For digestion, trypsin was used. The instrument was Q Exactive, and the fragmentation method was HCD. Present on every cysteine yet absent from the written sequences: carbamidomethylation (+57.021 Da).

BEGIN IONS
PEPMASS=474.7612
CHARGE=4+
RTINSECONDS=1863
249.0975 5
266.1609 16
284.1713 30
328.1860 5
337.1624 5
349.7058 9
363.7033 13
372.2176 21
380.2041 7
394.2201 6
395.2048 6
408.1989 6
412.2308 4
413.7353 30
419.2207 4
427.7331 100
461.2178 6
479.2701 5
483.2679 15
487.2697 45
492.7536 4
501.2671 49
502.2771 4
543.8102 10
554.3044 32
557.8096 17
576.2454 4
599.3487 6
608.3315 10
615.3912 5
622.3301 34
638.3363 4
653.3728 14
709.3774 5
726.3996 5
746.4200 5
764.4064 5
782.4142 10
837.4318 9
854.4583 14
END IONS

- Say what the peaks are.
  284.1713 y2+ +HK
412.2308 y3+ +Q
483.2679 y4+ +A
554.3044 y5+ +A
653.3728 y6+ +V
782.4142 y7+ +E
328.1860 b5++
726.3996 b6+ +A
363.7033 b6++
854.4583 b7+ +Q
427.7331 b7++
501.2671 b8++ +F
557.8096 b9++ +L
622.3301 b10++ +E
266.1609 y2-H2O+
394.2201 y3-H2O+
395.2048 y3-NH3+
764.4064 y7-H2O+
638.3363 b5-NH3+
709.3774 b6-NH3+
837.4318 b7-NH3+
419.2207 b7-NH3++
492.7536 b8-NH3++
337.1624 int. AQH
408.1989 int. AAQH
461.2178 int. NAQF

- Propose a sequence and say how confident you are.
  RRVENAQFLEVAAQHK 99%

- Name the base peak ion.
  It is b7++ at m/z 427.7331: the first 7 residues (RRVENAQ), charge 2+.